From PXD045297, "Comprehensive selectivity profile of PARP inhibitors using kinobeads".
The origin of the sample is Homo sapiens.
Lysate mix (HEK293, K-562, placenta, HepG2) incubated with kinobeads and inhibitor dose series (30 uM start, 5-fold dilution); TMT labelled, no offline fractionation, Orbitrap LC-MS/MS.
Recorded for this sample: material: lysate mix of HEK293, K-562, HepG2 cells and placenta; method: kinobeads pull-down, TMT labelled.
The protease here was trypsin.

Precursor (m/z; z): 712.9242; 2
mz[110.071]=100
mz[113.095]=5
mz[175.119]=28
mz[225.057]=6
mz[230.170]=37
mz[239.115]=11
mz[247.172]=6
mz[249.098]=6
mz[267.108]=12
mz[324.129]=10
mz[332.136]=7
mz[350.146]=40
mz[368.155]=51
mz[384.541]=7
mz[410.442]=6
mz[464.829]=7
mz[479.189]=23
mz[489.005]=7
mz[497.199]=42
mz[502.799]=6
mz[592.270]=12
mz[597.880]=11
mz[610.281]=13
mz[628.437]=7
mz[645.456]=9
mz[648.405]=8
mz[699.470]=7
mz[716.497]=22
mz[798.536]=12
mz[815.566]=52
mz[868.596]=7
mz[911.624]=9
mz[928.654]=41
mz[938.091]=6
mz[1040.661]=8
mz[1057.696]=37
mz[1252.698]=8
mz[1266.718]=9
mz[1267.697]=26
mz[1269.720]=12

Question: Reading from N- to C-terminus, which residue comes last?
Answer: Arginine (R)

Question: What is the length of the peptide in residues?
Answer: 10 residues long.

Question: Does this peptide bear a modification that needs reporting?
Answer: Affirmative: a TMT 6/10/11-plex tag on K9.

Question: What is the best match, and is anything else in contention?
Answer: ETHEIVALK(tmt)R
Conf.: 99%
Not ruled out: n/a

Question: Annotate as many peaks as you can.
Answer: 110.071 Imm-H | 815.566 y5 | 368.155 b3 | 497.199 b4 | 928.654 y6 | 350.146 b3-H2O | 230.170 intact tag | 1057.696 y7 | 175.119 y1 | 479.189 b4-H2O | 716.497 y4 | 610.281 b5 | 267.108 int. HE | 798.536 y5-NH3 | 592.270 b5-H2O | 597.880 y8(2+) | 239.115 int. TH | 911.624 y6-NH3 | 645.456 y3 | 1040.661 y7-NH3 | 648.405 y9(2+) | 464.829 y6(2+) | 699.470 y4-NH3 | 628.437 y3-NH3 | 249.098 int. HE-H2O